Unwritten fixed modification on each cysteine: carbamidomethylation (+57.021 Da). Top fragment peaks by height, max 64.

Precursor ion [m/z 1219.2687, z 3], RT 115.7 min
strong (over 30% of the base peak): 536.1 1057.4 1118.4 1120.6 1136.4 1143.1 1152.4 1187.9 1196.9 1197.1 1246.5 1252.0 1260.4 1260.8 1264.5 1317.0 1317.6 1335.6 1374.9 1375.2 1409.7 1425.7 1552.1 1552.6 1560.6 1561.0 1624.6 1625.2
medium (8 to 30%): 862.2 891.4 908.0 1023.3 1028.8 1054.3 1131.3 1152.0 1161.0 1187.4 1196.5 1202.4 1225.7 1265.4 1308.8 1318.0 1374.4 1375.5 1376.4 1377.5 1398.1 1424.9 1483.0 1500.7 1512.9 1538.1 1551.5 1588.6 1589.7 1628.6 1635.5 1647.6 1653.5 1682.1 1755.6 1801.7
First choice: RNDPNLSDTNDIYLVATFGTLAGALDTN[Deamidated]GVGAGGFK
Est. probability: 0.80
Lower-ranked matches: something unlisted (confidence 0.20)
Labelled peaks:
y6: 536.1
y10-NH3: 891.4
y11: 1023.3
b19++: 1054.3
y12: 1136.4
b21-H2O++: 1152.0
b21++: 1161.0
b22-H2O++: 1187.4
b22++: 1196.9
b24++: 1260.8
y14: 1264.5
b25++: 1317.0
y15: 1335.6
b26++: 1374.9
b27++: 1425.7
b28++: 1483.0
b13-H2O: 1500.7
b30++: 1561.0
b31++ or y18-NH3: 1589.7
b32++: 1625.2
b33++: 1653.5
b34++: 1682.1
b35++: 1755.6
b16: 1801.7

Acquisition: Sampled organism(s): Rhizobium cf. leguminosarum. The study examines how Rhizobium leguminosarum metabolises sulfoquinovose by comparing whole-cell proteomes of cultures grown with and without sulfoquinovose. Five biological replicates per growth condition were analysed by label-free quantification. The sample: material: whole cell lysate; treatment: sulfoquinovose. Proteins were digested with trypsin. The measurements used LTQ Orbitrap Elite as the mass spectrometer and CID for fragmentation. Low-resolution MS/MS; allow 0.5 m/z on fragment masses.